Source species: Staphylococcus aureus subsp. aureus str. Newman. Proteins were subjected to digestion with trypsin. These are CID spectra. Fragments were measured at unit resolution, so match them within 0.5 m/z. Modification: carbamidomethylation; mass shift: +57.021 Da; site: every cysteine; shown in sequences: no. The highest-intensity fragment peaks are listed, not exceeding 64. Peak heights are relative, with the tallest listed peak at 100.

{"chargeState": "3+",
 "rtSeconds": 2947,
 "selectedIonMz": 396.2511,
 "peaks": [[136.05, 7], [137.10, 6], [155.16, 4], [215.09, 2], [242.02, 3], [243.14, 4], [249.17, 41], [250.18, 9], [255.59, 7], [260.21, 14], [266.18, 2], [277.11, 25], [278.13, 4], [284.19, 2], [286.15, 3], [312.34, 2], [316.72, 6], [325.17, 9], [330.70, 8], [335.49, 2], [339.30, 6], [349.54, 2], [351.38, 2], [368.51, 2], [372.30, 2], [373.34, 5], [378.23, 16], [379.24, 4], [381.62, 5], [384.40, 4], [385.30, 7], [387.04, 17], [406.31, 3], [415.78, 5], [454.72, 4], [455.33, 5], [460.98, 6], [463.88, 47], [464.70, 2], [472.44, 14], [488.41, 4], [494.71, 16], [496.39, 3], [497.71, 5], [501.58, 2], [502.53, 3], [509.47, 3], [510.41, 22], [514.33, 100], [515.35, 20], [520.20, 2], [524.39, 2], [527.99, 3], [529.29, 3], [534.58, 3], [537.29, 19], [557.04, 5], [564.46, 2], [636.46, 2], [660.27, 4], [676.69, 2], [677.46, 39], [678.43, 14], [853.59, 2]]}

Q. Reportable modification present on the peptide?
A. Yes. Present: a heavy SILAC label on K2 and a heavy SILAC label on K10.

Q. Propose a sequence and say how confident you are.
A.
1. LK(+8.01)EQGLIIEK(+8.01) (99%)

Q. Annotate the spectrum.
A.
b6	677.46
y4	510.41
y9(2+)	537.29
b7-18(2+)	387.04
b6 iso1	678.43
b6-17(2+) or b6-18(2+)	330.70
b6(2+)	339.30
y1	155.16
y2-18	266.18
y2	284.19
b5	564.46
a3	351.38
y5(2+)	312.34

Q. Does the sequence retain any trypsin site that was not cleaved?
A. None were missed.

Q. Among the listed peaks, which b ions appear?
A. b5 and b6.

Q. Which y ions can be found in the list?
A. y1, y2, y4, y5 and y9.